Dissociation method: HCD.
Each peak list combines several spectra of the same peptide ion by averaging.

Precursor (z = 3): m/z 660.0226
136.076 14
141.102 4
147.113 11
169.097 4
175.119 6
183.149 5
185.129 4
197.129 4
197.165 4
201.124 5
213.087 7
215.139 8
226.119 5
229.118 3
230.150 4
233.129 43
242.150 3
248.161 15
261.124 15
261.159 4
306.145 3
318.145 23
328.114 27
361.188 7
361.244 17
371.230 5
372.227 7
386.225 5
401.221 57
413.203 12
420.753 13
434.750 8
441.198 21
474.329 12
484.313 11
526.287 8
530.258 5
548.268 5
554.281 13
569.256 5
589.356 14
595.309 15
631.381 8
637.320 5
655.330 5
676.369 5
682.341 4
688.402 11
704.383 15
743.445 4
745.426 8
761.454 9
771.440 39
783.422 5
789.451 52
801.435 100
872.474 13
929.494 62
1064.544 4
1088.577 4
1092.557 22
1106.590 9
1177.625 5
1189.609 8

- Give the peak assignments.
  {"y1 +K": 147.113, "y2 +T": 248.161, "y3 +L": 361.244, "y4 +I": 474.329, "y5 +D": 589.356, "y6 +D": 704.383, "y7 +P": 801.435, "y7^2": 401.221, "y8 +A": 872.474, "y9 +G": 929.494, "y10 +Y": 1092.557, "y11 +P": 1189.609, "y11^2": 595.309, "b3 +KIE": 371.230, "b4 +I": 484.313, "b5 +F": 631.381, "b6 +G": 688.402, "b7 +T": 789.451, "b10 +PYG": 1106.590, "b11 +A": 1177.625, "y2-H2O": 230.150, "y7-H2O": 783.422, "y12-NH3^2": 637.320, "b7-H2O": 771.440, "b7-H2O^2": 386.225, "b8-H2O^2": 434.750, "b10-H2O": 1088.577, "a7": 761.454, "internal AP-CO": 141.102, "internal AP": 169.097, "internal LT-H2O": 197.129, "internal DI-CO": 201.124, "internal PD": 213.087, "internal LT": 215.139, "internal GAP": 226.119, "internal DI": 229.118, "internal PY-CO": 233.129, "internal PY": 261.124, "internal IF": 261.159, "internal FGT": 306.145, "internal PYG": 318.145, "internal PDD": 328.114, "internal PDDI": 441.198, "internal PDDIL": 554.281, "internal PDDILT": 655.330, "imm. Y": 136.076}

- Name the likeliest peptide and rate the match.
  KIEIFGTPYGAPDDILTK
Confidence in the match: almost certain, 99%

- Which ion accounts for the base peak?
  You are looking at y7 at m/z 801.435, which corresponds to the last 7 residues (PDDILTK), charge 1+.

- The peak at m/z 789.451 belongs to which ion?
  You are looking at b7 at m/z 789.451, which corresponds to the first 7 residues (KIEIFGT), charge 1+.